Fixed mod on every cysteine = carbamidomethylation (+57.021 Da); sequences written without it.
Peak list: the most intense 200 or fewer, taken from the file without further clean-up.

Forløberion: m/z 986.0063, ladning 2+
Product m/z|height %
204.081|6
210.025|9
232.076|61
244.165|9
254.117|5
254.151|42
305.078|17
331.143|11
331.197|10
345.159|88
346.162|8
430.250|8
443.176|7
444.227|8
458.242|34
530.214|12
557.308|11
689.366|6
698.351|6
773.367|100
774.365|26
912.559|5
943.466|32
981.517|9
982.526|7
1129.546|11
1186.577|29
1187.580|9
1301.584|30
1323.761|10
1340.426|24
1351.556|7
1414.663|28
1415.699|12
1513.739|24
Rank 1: ACLIVIDGWGIPSEESPK
How sure: confident
PTMs: only the fixed ones
Molecular formula: C88H139N21O28S
Precursor error: +8.2 ppm
Intensity explained: 74%
Species: Sordaria macrospora
Neutral mass: 1969.998 Da
What each peak is: y2 244.165, y3 331.197, y7 773.367, y9 943.466, y10 1129.546, y11 1186.577, y12 1301.584, y13 1414.663, y14 1513.739, b2 232.076, b3 345.159, b4 458.242, b5 557.308, a2 204.081, a4 430.250, internal-PSEE 443.176, b3+i 346.162, y7+i 774.365, y11+i 1187.580

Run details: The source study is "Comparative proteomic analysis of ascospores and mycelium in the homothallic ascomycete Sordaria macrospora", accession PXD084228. Sample origin: Sordaria macrospora. Mycelium (liquid SWG, 4 days) or ascospores (solid SWG, 9-12 days) ground in liquid nitrogen, lysed; 12% SDS-PAGE lanes cut into 6 slices, in-gel digestion, C18 STAGE tips; nanoLC C18 on Q Exactive HF, data-dependent top-10 HCD. Digest: trypsin. The mass spectrometer used was Q Exactive HF, with HCD as the fragmentation method.